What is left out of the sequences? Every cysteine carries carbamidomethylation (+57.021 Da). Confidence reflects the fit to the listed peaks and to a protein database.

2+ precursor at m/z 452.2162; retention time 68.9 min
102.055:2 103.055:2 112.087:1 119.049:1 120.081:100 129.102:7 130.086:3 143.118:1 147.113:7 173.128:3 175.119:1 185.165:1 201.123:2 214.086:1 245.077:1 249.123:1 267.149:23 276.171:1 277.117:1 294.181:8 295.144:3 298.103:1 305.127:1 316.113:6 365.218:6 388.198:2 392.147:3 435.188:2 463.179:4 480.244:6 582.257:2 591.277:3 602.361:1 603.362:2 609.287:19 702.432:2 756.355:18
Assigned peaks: immonium E (102.055), immonium F (120.081), y1-H2O (129.102), y1-NH3 (130.086), y1 (147.113), int ED (245.077), int FE-CO (249.123), a2 (267.149), y2-H2O (276.171), int FE (277.117), y2 (294.181), b2 (295.144), int EDA-H2O (298.103), int EDA (316.113), y3 (365.218), int FED (392.147), int FEDA (463.179), y4 (480.244), y5-H2O (591.277), y5 (609.287), y6 (756.355)
Peptide candidates:
1. FFEDAFK [99%]
Formula: C45H58N8O12 | Monoisotopic mass: 902.4174 Da | Error: +0.5 ppm | Share of listed intensity explained: 90% | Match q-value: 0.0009 | Species: Marchantia polymorpha | Precursor neutral mass: 902.418 Da | Stretches of unproven order: none

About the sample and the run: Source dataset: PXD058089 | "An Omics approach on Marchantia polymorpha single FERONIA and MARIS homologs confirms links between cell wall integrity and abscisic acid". The origin of the sample is Marchantia polymorpha. The sample: run type: fraction series; material: thallus with rhizoids; pooled conditions: Tak-1, Tak-2, Mpfer-1, Mpmri-1; extract: strong cation exchange fractionation; fraction: SCX fraction 7. Digestion of the proteins employed trypsin. The instrument was Q Exactive Plus, and the fragmentation method was HCD.